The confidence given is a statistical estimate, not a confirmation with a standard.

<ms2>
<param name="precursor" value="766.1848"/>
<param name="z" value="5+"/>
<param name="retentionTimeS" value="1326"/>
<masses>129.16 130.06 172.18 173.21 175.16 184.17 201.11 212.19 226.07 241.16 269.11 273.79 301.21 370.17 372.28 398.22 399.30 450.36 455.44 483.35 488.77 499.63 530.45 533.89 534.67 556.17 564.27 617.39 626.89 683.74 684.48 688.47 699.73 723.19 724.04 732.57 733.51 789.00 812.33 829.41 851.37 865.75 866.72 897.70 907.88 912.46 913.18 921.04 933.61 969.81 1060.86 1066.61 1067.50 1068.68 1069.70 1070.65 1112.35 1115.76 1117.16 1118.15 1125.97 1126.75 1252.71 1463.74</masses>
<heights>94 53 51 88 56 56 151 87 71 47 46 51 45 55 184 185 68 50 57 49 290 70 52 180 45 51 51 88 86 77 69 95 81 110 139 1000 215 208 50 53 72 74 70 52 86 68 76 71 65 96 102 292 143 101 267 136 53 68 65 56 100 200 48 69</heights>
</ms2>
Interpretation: VTINKQQNAESQGKAPEEQGLLPNGEPSQHSSAPQK, 99%
Modified residues: none
Share of listed intensity explained: 50%
Bond coverage: 13 of 35
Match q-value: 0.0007
Source protein: Actin filament-associated protein 1-like 2 (AFAP1L2, Q8N4X5)
Residues: 60-95
Organism: Homo sapiens
Precursor neutral mass: 3825.888 Da
Residues the ladder does not order: V1-T2, I3-Q6, Q7-G13, K14-A15, P16-E17, E18-G20, P23-N24, G25-E26, P27-H30, S32-A33, P34-K36
Interpreted peaks: y(14)++ at 732.57, y(10)+ at 1066.61, b(20)++ at 1069.70, y(15)++ or b(22)+++ at 789.00, y(3)+ at 372.28, y(10)++ at 533.89, b(2)+ at 201.11, y(10)+ iso1 at 1067.50, b(20)-H2O++ at 1060.86, b(21)++ at 1125.97, y(1)-H2O+ at 129.16, a(2)+ at 173.21, y(6)+ at 617.39, y(12)++ at 626.89, b(13)++ at 699.73, y(14)+ at 1463.74, b(6)+ at 684.48, b(17)++ at 912.46, y(21)++ at 1115.76, b(21)-H2O++ at 1117.16, y(5)+ at 530.45, y(12)+ at 1252.71

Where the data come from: Sample organism: Homo sapiens. Sample conditions: strain: MDA-MB-231; material: cell lysate; treatment: plated on fibrillar type I collagen; time: 90 min on collagen; extract: anti-GFP immunoprecipitation (GFP-Trap), on-bead digest. For digestion, trypsin was used. How were the spectra acquired? On Orbitrap Fusion, using HCD. The fragment scans are low resolution (about ±0.5 m/z).